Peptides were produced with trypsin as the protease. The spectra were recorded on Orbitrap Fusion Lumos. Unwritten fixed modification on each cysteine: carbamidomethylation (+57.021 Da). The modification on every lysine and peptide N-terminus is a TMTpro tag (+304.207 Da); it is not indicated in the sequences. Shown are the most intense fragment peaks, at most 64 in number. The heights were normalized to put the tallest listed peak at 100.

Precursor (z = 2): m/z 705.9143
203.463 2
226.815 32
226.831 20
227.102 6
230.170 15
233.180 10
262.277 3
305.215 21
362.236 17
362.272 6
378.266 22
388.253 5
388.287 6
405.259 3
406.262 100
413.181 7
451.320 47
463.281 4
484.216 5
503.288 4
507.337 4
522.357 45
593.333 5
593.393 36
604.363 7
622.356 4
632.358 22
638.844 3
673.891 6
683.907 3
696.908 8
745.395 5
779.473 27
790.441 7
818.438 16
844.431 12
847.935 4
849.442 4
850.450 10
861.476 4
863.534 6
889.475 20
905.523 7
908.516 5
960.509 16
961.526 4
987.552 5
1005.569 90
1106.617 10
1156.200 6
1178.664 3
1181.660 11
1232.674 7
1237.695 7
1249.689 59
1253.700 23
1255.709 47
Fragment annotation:
- y1+ +K, 451.320
- y2+ +A, 522.357
- y3+ +A, 593.393
- y4+ +W, 779.473
- y5+ +E, 908.516
- y6+ +P, 1005.569
- y6++, 503.288
- b1+ +T, 406.262
- b3+ +PE, 632.358
- b4+ +W, 818.438
- b5+ +A, 889.475
- b6+ +A, 960.509
- y6-H2O+, 987.552
- a1+, 378.266
- a3+, 604.363
- a4+, 790.441
- a5+, 861.476
- p-H2O++, 696.908
- int(PE), 227.102
- int(PEW), 413.181
- int(PEWA), 484.216
- tag ion, 305.215
Best hit: TPEWAAK, probability 99%
Monoisotopic mass: 1409.8164 Da; Error: -1.7 ppm; Intensity explained: 58%; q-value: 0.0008